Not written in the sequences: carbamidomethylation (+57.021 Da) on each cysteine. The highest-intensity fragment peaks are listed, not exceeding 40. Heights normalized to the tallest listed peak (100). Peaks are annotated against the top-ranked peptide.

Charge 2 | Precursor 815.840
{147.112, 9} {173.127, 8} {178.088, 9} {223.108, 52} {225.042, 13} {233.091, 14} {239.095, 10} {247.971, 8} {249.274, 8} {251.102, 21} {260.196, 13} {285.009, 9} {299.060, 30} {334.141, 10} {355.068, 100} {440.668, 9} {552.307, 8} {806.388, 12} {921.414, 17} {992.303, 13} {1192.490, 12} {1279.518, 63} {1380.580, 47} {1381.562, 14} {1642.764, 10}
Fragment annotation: y1 +K = 147.112, y2 +L = 260.196, y7 = 806.388, y8 +D = 921.414, y11 +D(-h2o)SS = 1192.490, y12 +S = 1279.518, y13 +T = 1380.580, b2 +YS = 251.102, b2-H2O = 233.091, b3-H2O = 334.141, a2 = 223.108
First choice: YSTSD(-h2o)SSDSSENELK
Confidence: 60%
Competing matches: YSTSDS(-h2o)SDSSENELK (confidence 10%); YSTSDSS(-h2o)DSSENELK (confidence 10%)
From protein: DUF4362 domain-containing protein (y62h9a.4, Q9XWT4)
Location: 38-52
Taxon: Caenorhabditis elegans

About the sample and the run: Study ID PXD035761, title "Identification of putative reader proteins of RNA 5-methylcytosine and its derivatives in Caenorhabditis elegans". Source species: Caenorhabditis elegans. Recorded for this sample: material: whole worm lysate, RNA bait pulldown; time: gravid adult; medium: NGM plates with E. coli HB101. Enzymatic digestion was performed using trypsin. MS/MS acquired on Q Exactive. Processing: isotope clusters collapsed and converted to charge 1; other peaks left as measured.